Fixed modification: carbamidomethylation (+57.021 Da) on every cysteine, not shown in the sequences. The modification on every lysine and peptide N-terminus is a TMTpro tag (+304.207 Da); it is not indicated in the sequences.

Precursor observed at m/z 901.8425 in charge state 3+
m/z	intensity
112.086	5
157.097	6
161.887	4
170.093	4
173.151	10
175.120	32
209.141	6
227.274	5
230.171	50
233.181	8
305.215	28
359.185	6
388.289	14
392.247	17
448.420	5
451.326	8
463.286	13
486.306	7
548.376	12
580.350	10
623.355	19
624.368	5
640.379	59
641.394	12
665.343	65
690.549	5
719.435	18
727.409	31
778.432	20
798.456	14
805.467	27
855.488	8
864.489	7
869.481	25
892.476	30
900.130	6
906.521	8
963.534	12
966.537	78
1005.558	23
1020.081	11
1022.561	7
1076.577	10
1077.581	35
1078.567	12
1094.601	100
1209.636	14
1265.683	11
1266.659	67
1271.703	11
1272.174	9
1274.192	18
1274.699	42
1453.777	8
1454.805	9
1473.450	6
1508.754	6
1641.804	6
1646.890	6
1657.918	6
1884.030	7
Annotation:
- y1 +R, 175.120
- y4 +PTL, 486.306
- y6 +PG, 640.379
- y7 +S, 727.409
- y8 +A, 798.456
- y9 +A, 869.481
- y10 +P, 966.537
- y11 +Q, 1094.601
- y12 +D, 1209.636
- y13 +G, 1266.659
- y15(2+) +LK, 906.521
- y16(2+) +N, 963.534
- y17(2+) +I, 1020.081
- y18(2+) +D, 1077.581
- b1 +S, 392.247
- b2 +A, 463.286
- b4 +SD, 665.343
- b5 +I, 778.432
- b6 +N, 892.476
- b7 +L, 1005.558
- b8(2+) +K, 719.435
- b10(2+) +GD, 805.467
- y6-17, 623.355
- y11-18, 1076.577
- imm R-17, 112.086
- tag ion, 305.215
Rank 1: SASDINLKGDQPAASPGPTLR (prob. 99%)
Theoretical neutral mass: 2702.4848 Da | Precursor mass error: +7.7 ppm | Matched intensity: 68% | Bond coverage: 17 of 20 | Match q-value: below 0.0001 | Measured neutral mass: 2702.506 Da

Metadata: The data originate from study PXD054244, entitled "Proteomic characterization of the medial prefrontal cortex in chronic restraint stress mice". Organism(s): Mus musculus. Conditions of this sample: material: medial prefrontal cortex. Protease: trypsin. MS/MS acquired on Orbitrap Fusion Lumos.